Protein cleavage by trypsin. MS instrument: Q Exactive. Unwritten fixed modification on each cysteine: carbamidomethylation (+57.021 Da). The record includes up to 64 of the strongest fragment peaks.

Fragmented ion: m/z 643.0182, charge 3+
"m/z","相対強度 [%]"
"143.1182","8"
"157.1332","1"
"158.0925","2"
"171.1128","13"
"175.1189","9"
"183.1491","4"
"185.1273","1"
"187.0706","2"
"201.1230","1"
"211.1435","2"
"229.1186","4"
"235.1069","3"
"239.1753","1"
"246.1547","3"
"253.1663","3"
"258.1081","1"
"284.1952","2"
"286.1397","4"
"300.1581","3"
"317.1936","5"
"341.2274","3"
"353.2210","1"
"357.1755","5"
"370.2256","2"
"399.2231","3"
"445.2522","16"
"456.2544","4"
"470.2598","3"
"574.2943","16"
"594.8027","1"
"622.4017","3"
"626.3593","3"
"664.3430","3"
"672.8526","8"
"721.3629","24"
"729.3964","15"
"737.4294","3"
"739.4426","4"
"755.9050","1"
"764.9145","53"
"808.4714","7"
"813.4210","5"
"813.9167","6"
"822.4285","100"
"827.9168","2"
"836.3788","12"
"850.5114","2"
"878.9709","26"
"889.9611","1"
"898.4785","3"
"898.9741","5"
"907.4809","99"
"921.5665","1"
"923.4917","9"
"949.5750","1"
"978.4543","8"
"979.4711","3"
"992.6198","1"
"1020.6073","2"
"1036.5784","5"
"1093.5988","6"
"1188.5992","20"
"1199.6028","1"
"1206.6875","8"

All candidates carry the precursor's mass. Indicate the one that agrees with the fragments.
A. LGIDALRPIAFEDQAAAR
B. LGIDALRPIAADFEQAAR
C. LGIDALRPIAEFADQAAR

Choice B, LGIDALRPIAADFEQAAR. b and y ions matched: 20 for A, 23 for B and 21 for C.

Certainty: 0.99
Fragment annotation: a2 at 143.12, int. AL-CO at 157.13, y1-NH3 at 158.09, b2 at 171.11, y1 at 175.12, int. PI-CO at 183.15, int. AL at 185.13, int. DA at 187.07, int. ID-CO at 201.12, int. PI at 211.14, int. ID at 229.12, y2 at 246.15, int. EQ at 258.11, b3 at 284.20, int. GID at 286.14, y3 at 317.19, int. ALR at 341.23, int. PIAA at 353.22, int. GIDA at 357.18, b7^2 at 370.23, b4 at 399.22, y4 at 445.25, int. DALR at 456.25, b5 at 470.26, y5 at 574.29, y11^2 at 594.80, y12-NH3^2 at 664.34, y12^2 at 672.85, y6 at 721.36, y13^2 at 729.40, b7 at 739.44, y14-H2O^2 at 755.91, y14^2 at 764.91, y15-H2O^2 at 813.42, y15-NH3^2 at 813.92, y15^2 at 822.43, y16^2 at 878.97, y17-H2O^2 at 898.48, y17-NH3^2 at 898.97, y17^2 at 907.48, b9 at 949.58, y9 at 978.45, y11 at 1188.60, b12 at 1206.69